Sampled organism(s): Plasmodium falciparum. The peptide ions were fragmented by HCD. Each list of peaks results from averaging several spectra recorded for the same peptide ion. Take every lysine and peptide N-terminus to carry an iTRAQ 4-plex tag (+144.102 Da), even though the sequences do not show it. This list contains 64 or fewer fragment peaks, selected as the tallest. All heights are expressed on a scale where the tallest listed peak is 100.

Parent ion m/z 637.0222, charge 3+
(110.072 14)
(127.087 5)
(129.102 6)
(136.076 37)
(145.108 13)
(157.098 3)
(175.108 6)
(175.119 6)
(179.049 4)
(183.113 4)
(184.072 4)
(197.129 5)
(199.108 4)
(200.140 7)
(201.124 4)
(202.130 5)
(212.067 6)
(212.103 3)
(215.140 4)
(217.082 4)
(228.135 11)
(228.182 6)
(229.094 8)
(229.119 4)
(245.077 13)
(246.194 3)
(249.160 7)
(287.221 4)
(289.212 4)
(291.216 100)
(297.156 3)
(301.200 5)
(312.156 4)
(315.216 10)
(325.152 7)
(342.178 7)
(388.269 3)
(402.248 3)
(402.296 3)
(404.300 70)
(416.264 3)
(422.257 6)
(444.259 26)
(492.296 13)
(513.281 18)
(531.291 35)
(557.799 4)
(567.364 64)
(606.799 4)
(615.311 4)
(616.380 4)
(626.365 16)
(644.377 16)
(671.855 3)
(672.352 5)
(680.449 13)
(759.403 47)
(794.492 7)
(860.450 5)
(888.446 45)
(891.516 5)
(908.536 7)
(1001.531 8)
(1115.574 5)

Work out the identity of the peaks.
imm. Y: 136.076
tag ion: 145.108
int. SI-H2O: 183.113
int. LN-CO: 200.140
int. SI: 201.124
b1: 202.130
int. ES: 217.082
int. LN: 228.135
int. NN: 229.094
int. ID: 229.119
int. DE: 245.077
a2: 287.221
y1: 291.216
b2: 315.216
int. LNN: 342.178
y2: 404.300
a3: 416.264
b3: 444.259
b4-H2O: 513.281
b4: 531.291
y3: 567.364
a5: 616.380
b5-H2O: 626.365
b5: 644.377
y4: 680.449
b6: 759.403
y5: 794.492
a7: 860.450
b7: 888.446
y6-NH3: 891.516
y6: 908.536
b8: 1001.531
b9: 1115.574

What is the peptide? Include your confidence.
GLESIDELNNLYLK
Estimated confidence: secure
Other candidates: nothing close